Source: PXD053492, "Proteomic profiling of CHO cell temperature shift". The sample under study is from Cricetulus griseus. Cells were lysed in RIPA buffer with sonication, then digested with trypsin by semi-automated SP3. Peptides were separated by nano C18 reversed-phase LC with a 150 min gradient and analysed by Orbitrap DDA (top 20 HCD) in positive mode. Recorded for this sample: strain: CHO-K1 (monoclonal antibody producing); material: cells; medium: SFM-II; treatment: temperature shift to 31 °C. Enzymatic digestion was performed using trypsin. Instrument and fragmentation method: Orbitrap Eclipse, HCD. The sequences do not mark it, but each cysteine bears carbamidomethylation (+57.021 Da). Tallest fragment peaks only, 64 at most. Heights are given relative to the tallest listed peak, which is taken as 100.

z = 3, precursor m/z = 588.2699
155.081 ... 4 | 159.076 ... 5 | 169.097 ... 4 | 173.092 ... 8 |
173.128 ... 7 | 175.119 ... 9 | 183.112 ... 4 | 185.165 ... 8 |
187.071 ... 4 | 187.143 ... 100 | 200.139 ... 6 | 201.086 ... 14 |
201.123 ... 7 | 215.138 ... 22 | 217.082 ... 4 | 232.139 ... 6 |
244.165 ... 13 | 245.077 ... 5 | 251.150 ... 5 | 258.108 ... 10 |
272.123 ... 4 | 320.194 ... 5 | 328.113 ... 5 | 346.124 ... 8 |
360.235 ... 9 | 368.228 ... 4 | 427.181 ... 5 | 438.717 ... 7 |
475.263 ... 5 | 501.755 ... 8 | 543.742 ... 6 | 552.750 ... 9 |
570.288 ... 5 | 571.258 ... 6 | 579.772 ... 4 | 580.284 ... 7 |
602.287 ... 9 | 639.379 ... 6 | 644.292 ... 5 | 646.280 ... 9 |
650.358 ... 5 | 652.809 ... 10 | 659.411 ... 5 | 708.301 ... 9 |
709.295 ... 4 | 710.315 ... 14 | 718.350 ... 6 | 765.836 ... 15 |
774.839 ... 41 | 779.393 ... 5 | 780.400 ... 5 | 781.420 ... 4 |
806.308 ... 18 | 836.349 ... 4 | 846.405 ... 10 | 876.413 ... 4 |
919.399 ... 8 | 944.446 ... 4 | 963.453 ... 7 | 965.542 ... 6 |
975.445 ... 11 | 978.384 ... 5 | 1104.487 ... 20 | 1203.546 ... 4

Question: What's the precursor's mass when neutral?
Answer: (m/z − 1.00728) × 3 = 1761.788 Da.

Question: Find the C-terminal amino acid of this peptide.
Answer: Arginine (R).

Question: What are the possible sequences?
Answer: TIEDTVEEQNEDKGR
Reliability: 99%
Lower-ranked matches: none

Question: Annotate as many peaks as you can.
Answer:
y1: 175.119
y2: 232.139
y3: 360.235
y4: 475.263
y6: 718.350
y7: 846.405
y8: 975.445
y9: 1104.487
y9++: 552.750
y10: 1203.546
y10++: 602.287
y11++: 652.809
y12++: 710.315
y13++: 774.839
b2: 215.138
y9-H2O++: 543.742
y11-NH3++: 644.292
y13-H2O++: 765.836
a2: 187.143
internal TV-CO: 173.128
internal TV-H2O: 183.112
internal TV: 201.123
internal DT: 217.082
internal ED: 245.077
internal EQ: 258.108
internal EDT-H2O: 328.113
internal EDT: 346.124

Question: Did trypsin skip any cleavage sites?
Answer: The enzyme failed to cut after K13, giving a count of 1.

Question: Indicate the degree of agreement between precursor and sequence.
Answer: m/z calculated: 588.2745. Resulting error: -7.8 ppm.

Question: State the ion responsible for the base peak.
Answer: The identity of the m/z 187.143 peak is a2: the first 2 residues (TI), charge 1+, minus CO.